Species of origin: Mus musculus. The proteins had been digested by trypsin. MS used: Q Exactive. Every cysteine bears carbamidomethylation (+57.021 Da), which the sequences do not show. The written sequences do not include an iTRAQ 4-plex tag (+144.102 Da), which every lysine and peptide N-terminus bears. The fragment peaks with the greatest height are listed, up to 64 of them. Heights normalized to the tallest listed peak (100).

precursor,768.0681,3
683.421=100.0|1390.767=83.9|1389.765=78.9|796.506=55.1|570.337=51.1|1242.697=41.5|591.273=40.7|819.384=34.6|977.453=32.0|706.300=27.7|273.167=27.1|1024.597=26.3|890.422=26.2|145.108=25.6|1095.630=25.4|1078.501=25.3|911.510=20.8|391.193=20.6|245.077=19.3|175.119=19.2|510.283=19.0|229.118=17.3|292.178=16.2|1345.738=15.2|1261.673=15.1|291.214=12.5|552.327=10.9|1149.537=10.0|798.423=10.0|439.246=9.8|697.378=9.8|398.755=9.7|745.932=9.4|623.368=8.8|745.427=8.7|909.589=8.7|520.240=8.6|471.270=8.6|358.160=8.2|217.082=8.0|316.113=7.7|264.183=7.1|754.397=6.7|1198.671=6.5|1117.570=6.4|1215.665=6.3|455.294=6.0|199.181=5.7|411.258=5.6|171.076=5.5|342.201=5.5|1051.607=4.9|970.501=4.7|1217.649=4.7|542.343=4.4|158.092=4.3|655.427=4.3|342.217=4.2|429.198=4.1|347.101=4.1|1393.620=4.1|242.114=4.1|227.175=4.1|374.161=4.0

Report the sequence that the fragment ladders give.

In neutral form, the 3+ precursor at m/z 768.0681 has a mass of 2301.182 Da.

y series | from C-terminus | start H2O + H+ (19.018):
y1 175.119: +156.101 = R
y3 391.193: +216.074 = possibly D + T, or E + S (order not shown)
y4 520.240: +129.047 = E
y5 591.273: +71.033 = A
y6 706.300: +115.027 = D
y7 819.384: +113.084 = L/I
y8 890.422: +71.038 = A
y9 977.453: +87.031 = S
y10 1078.501: +101.048 = T
y11 1149.537: +71.036 = A
y13 1393.620: +244.083 = possibly D + E, or M(+15.99) + P (order not shown)
From the final y ion to the whole peptide (MH+): 908.57 = an unassigned stretch

The b series goes from the N-terminus, and its starting value is a proton (1.007):
b1 273.167: +272.160 = Q with the terminal +144.10
b3 471.270: +198.103 = possibly P + T (order not shown)
b4 570.337: +99.067 = V
b5 683.421: +113.084 = L/I
b6 796.506: +113.085 = L/I
b7 909.589: +113.083 = L/I

So far the sequence reads Q<gap 198.103>VLLL<gap 244.083>ATSALDAE<gap 216.074>R, with masses in place of the unread parts. Any L could be I.

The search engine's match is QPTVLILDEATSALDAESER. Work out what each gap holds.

PT accounts for the 198.103 gap (calc. 198.100).
DE accounts for the 244.083 gap (calc. 244.070).
SE accounts for the 216.074 gap (calc. 216.075).
The whole peptide comes to 2301.182 Da, against 2301.182 measured.

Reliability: near certain, 99%
Peak labels: {"175.119": "y1", "391.193": "y3", "520.240": "y4", "591.273": "y5", "706.300": "y6", "819.384": "y7", "890.422": "y8", "977.453": "y9", "1078.501": "y10", "1149.537": "y11", "1393.620": "y13", "273.167": "b1", "471.270": "b3", "570.337": "b4", "683.421": "b5", "796.506": "b6", "909.589": "b7", "158.092": "y1-NH3", "552.327": "b4-H2O", "542.343": "a4", "655.427": "a5", "199.181": "int LI-CO", "217.082": "int ES", "227.175": "int LI", "229.118": "int LD", "245.077": "int DE", "316.113": "int DEA", "342.201": "int ILD", "358.160": "int LDE", "411.258": "int PTVL", "429.198": "int LDEA", "145.108": "intact tag"}